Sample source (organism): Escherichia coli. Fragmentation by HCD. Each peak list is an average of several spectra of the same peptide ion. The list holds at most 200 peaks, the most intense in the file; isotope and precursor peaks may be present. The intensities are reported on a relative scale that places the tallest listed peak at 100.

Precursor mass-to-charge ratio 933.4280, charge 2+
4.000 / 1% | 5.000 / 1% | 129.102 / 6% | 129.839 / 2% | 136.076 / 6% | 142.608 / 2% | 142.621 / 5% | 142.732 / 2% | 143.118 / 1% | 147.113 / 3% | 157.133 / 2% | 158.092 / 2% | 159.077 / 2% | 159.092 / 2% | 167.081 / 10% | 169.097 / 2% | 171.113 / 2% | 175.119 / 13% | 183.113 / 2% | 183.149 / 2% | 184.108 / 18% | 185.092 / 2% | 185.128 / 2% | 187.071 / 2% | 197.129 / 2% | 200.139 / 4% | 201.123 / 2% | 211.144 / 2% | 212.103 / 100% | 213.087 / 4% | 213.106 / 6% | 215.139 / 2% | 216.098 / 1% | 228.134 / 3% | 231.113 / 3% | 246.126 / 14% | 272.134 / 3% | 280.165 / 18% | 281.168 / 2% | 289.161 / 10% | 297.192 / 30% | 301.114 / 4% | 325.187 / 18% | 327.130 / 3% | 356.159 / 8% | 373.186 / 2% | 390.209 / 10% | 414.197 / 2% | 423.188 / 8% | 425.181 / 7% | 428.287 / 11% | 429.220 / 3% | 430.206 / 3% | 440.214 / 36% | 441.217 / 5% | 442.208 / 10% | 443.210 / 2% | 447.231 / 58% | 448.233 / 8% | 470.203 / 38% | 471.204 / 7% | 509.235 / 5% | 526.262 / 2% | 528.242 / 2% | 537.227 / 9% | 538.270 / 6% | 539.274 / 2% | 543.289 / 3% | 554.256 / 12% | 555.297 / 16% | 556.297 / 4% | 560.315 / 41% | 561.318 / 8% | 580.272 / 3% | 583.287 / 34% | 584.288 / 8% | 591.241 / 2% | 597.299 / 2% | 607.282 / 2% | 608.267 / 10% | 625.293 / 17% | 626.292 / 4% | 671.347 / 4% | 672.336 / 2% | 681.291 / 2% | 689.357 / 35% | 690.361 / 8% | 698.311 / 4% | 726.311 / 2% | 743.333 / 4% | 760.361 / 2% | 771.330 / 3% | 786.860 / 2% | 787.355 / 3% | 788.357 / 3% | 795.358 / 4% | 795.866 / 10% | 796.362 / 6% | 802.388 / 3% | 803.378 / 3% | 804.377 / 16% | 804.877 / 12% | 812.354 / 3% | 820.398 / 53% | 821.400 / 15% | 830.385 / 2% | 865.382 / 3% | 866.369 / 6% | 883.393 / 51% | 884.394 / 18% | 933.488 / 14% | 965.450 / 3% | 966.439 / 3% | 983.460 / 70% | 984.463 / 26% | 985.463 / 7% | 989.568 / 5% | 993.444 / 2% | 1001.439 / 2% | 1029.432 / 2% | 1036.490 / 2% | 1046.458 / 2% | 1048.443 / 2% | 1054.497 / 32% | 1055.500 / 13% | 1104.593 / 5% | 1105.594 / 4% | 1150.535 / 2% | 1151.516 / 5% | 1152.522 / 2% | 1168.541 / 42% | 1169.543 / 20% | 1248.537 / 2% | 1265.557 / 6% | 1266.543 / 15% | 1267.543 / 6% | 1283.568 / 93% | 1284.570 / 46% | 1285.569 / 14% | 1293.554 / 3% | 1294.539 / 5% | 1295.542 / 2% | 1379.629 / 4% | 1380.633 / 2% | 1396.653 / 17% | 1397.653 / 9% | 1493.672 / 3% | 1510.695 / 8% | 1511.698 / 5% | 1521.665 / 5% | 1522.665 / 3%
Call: Q(-17.03)FPNIDNAYMELGTNR
Assignment confidence: confident
Lower-ranked matches: none close
Calculated mass: 1864.8414 Da
Bond coverage: 14 of 15
Protein match: Glutamine-binding periplasmic protein (glnH, P0AEQ3)
Marked peaks: 136.076 imm Y, 143.118 int LG-CO, 158.092 y1-NH3, 159.077 int GT, 171.113 int LG, 175.119 y1, 184.108 int PN-CO, 200.139 int NI-CO, 212.103 int PN, 213.106 int PN+i, 216.098 int TN, 228.134 int NI, 231.113 a2, 272.134 y2-NH3, 289.161 y2, 301.114 int DNA, 325.187 int PNI, 356.159 b3, 373.186 y3-NH3, 390.209 y3, 414.197 int IDNA, 429.220 y4-H2O, 430.206 y4-NH3, 440.214 int PNID, 441.217 int PNID+i, 442.208 a4, 443.210 a4+i, 447.231 y4, 448.233 y4+i, 470.203 b4, 471.204 b4+i, 543.289 y5-NH3, 554.256 int PNIDN, 555.297 a5, 556.297 a5+i, 560.315 y5, 561.318 y5+i, 583.287 b5, 584.288 b5+i, 625.293 int PNIDNA, 626.292 int PNIDNA+i, 671.347 y6-H2O, 672.336 y6-NH3, 681.291 b6-NH3, 689.357 y6, 690.361 y6+i, 698.311 b6, 795.866 y14-NH3²⁺, 796.362 y14-NH3²⁺+i, 802.388 y7-H2O, 803.378 y7-NH3, 804.377 y14²⁺, 804.877 y14²⁺+i, 812.354 b7, 820.398 y7, 821.400 y7+i, 865.382 b8-H2O, 866.369 b8-NH3, 883.393 b8, 884.394 b8+i, 965.450 y8-H2O, 966.439 y8-NH3, 983.460 y8, 984.463 y8+i, 985.463 y8+2i, 1029.432 b9-NH3, 1036.490 y9-H2O, 1046.458 b9, 1054.497 y9, 1055.500 y9+i, 1150.535 y10-H2O, 1151.516 y10-NH3, 1152.522 y10-NH3+i, 1168.541 y10, 1169.543 y10+i, 1265.557 y11-H2O, 1266.543 y11-NH3, 1267.543 y11-NH3+i, 1283.568 y11, 1284.570 y11+i, 1285.569 y11+2i, 1379.629 y12-NH3, 1380.633 y12-NH3+i, 1396.653 y12, 1397.653 y12+i, 1493.672 y13-NH3, 1510.695 y13, 1511.698 y13+i